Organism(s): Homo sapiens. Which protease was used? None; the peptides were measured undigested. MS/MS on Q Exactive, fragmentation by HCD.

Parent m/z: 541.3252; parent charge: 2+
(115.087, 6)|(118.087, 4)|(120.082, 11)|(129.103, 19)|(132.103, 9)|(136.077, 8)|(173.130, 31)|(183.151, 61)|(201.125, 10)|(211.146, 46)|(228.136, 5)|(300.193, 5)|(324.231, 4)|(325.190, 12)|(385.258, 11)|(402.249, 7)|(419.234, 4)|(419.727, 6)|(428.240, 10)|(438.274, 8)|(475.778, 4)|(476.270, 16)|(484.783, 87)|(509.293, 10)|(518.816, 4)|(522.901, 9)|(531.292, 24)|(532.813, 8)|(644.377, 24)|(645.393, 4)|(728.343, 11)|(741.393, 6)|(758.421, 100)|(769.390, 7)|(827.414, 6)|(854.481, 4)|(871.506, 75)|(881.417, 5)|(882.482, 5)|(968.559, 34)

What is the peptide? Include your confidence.
LPLNIERNI (firm)

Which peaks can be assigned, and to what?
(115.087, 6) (none)|(118.087, 4) (none)|(120.082, 11) (none)|(129.103, 19) (none)|(132.103, 9) (y1)|(136.077, 8) (none)|(173.130, 31) (none)|(183.151, 61) (a2)|(201.125, 10) (none)|(211.146, 46) (b2)|(228.136, 5) (y2-H2O)|(300.193, 5) (none)|(324.231, 4) (b3)|(325.190, 12) (int. PLN)|(385.258, 11) (none)|(402.249, 7) (y3)|(419.234, 4) (none)|(419.727, 6) (none)|(428.240, 10) (none)|(438.274, 8) (b4)|(475.778, 4) (b8++)|(476.270, 16) (y8-NH3++)|(484.783, 87) (y8++)|(509.293, 10) (none)|(518.816, 4) (none)|(522.901, 9) (none)|(531.292, 24) (y4)|(532.813, 8) (parent-NH3++)|(644.377, 24) (y5)|(645.393, 4) (none)|(728.343, 11) (none)|(741.393, 6) (y6-NH3)|(758.421, 100) (y6)|(769.390, 7) (none)|(827.414, 6) (none)|(854.481, 4) (y7-NH3)|(871.506, 75) (y7)|(881.417, 5) (none)|(882.482, 5) (none)|(968.559, 34) (y8)